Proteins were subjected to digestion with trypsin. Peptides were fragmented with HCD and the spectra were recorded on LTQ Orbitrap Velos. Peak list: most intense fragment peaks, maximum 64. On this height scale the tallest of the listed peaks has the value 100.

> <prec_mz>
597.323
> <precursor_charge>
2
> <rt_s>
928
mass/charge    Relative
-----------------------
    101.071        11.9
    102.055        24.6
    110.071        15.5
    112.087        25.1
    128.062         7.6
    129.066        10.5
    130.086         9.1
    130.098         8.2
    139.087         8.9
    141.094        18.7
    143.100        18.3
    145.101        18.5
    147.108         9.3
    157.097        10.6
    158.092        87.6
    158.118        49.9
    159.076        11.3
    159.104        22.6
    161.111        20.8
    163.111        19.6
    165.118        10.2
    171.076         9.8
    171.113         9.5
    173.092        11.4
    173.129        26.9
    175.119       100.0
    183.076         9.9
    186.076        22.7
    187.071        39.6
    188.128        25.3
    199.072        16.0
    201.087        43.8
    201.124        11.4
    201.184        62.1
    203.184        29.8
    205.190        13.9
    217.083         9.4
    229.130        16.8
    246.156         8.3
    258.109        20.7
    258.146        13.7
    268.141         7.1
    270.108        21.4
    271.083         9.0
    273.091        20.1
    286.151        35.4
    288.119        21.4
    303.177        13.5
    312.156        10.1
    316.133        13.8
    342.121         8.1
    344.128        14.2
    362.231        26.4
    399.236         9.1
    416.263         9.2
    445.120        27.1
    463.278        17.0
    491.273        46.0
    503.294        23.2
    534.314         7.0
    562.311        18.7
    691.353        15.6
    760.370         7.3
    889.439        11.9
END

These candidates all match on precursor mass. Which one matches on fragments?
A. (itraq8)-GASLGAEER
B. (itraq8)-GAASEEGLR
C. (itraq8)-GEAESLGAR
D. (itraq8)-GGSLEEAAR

Which one? C, (itraq8)-GEAESLGAR. In terms of matched b and y ions, the counts are 2 for A, 2 for B, 9 for C and 3 for D.

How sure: 99%
Fragment matches:
| m/z | ion |
|---|---|
| 102.06 | Imm-E |
| 112.09 | Imm-R-NH3 |
| 158.09 | y(1)-NH3 |
| 175.12 | y(1) |
| 229.13 | y(2)-NH3 |
| 246.16 | y(2) |
| 258.15 | int SLG |
| 270.11 | int AES-H2O |
| 286.15 | y(3)-NH3 |
| 288.12 | int AES |
| 303.18 | y(3) |
| 362.23 | b(1) |
| 399.24 | y(4)-NH3 |
| 416.26 | y(4) |
| 463.28 | a(2) |
| 491.27 | b(2) |
| 503.29 | y(5) |
| 534.31 | a(3) |
| 562.31 | b(3) |
| 691.35 | b(4) |
| 760.37 | b(5)-H2O |